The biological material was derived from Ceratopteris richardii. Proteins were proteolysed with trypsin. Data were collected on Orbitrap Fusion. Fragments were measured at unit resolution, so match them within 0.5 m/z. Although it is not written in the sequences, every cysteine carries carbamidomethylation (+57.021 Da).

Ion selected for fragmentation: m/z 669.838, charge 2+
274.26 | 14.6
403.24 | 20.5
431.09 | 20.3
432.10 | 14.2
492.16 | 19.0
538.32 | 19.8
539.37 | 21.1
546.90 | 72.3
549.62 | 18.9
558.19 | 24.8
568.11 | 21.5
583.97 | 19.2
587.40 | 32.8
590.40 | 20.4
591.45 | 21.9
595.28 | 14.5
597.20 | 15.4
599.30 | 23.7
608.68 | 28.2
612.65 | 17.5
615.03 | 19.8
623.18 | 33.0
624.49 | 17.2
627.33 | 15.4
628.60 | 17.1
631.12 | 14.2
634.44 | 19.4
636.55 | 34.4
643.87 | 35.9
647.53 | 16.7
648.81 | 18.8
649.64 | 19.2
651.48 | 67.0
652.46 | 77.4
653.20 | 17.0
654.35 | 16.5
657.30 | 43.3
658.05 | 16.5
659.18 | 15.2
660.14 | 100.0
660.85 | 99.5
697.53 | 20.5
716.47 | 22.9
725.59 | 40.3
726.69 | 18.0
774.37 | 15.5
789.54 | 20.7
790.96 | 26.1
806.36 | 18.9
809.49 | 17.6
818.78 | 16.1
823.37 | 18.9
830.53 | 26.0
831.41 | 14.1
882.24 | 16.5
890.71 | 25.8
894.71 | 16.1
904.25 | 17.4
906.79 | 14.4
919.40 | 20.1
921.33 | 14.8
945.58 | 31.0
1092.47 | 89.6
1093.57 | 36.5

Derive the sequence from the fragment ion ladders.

The precursor's neutral mass is 1337.661 Da, given m/z 669.838 and charge 2+.

y series, reading in from the C-terminus, initial value water plus a proton (19.018):
y2 274.26: +255.24 = a mass that would fit R + V
y3 403.24: +128.98 = E
y5 587.40: +184.16 = a mass that would fit A + L/I, or P + S
y6 716.47: +129.07 = E
y7 830.53: +114.06 = N
y8 945.58: +115.05 = D
y9 1092.47: +146.89 = F
MH+ minus the last y ion: 246.20 = a mass that would fit D + M, or F + V, or M(+15.99) + V

b series read N-terminus first; origin at a proton (1.007):
b? 623.18: +622.17 = an unread stretch
b? 823.37: +200.19 = a mass that would fit A + E, or L/I + S, or T + V

The complement of y 587.40 lies 71.09 from b 823.37: A
The complement of y 403.24 lies 113.07 from b 823.37: L/I

These singly charged ions give only part of the sequence: <gap 246.20>FDNEALE<gap 255.24>. L stands for leucine or isoleucine, which have the same mass.

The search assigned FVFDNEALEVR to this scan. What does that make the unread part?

246.20: FV, 246.137 by calculation
255.24: VR, 255.170 by calculation
Total: 1337.662 Da calculated, 1337.661 Da from the precursor.

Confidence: almost certain, 99%
Ions assigned: 274.26 (y2 +VR), 403.24 (y3 +E), 587.40 (y5 +AL), 716.47 (y6 +E), 830.53 (y7 +N), 945.58 (y8 +D), 1092.47 (y9 +F), 546.90 (y9++), 623.18 (b5), 823.37 (b7 +EA), 806.36 (b7-NH3), 919.40 (b8-NH3), 660.85 (prec-H2O++), 831.41 (y7 iso1), 1093.57 (y9 iso1)